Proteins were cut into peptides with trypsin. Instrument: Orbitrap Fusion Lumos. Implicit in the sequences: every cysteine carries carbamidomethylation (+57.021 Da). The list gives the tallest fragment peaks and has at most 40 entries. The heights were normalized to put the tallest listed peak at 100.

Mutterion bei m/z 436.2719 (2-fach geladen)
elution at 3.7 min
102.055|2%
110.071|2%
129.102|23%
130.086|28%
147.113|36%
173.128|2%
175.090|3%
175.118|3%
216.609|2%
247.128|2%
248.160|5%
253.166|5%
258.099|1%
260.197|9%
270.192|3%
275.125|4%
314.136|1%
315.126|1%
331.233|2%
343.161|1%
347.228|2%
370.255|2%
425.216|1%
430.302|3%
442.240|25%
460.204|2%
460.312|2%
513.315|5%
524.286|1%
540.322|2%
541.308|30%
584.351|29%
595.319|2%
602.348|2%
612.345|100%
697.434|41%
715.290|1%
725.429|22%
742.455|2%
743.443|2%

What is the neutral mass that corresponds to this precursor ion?
Take the m/z, subtract 1.00728, multiply what remains by 2, and you get 870.529 Da.

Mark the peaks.
147.113  y1
260.197  y2
331.233  y3
430.302  y4
602.348  y6
270.192  b2
442.240  b4
541.308  b5
612.345  b6
725.429  b7
129.102  y1-H2O
130.086  y1-NH3
253.166  b2-NH3
425.216  b4-NH3
524.286  b5-NH3
595.319  b6-NH3
513.315  a5
584.351  a6
697.434  a7
343.161  int. GDVA

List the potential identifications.
LRGDVAIK
Confidence: firm, 98%

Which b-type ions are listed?
b2, b4, b5, b6 and b7.

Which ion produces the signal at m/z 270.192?
Peak at m/z 270.192, assigned b2: the first 2 residues (LR), charge 1+.

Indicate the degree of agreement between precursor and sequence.
Error +0.6 ppm vs. calculated m/z 436.2716.